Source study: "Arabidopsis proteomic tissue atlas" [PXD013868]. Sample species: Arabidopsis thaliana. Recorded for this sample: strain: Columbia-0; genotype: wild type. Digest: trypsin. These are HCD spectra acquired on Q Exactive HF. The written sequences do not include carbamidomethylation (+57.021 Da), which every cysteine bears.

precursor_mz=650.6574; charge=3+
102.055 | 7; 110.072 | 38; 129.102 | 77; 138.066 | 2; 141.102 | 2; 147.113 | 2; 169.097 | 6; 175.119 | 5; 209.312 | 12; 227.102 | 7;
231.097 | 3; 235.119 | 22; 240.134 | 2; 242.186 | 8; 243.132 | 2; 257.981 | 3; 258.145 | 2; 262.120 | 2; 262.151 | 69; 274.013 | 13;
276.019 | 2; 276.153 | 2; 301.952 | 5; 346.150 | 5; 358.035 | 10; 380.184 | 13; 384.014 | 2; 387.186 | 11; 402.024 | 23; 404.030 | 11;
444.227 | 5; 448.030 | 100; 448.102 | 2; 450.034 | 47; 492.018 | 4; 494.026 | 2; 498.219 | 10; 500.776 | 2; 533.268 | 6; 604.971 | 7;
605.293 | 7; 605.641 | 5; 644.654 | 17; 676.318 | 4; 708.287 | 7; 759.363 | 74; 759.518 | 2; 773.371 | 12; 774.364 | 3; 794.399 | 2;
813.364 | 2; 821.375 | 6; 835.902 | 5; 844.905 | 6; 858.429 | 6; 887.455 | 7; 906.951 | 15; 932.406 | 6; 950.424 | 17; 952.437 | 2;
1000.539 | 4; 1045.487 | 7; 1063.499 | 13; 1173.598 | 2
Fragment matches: 175.119 y1 +R, 262.151 y2 +S, 533.268 y5 +GVD, 759.363 y7 +PE, 380.184 y7^2+, 887.455 y8 +K, 444.227 y8^2+, 1000.539 y9 +I, 500.776 y9^2+, 858.429 y15^2+, 906.951 y16^2+ +P, 604.971 y16^3+, 235.119 b2 +HP, 708.287 b6, 821.375 b7 +L, 950.424 b8 +E, 1063.499 b9 +I, 844.905 b15^2+, 346.150 b3-H2O, 932.406 b8-H2O, 1045.487 b9-H2O, 1173.598 b10-H2O, 835.902 b15-H2O^2+, 644.654 p-H2O^3+, 227.102 int(PE), 242.186 int(IK), 243.132 int(LE), 498.219 int(PEGVD), 102.055 Imm-E, 110.072 Imm-H
Leading candidate: HPEESQLEIKPEGVDSR
Conf.: very strong
Molecular formula: C82H132N24O31 | Error: +0.7 ppm | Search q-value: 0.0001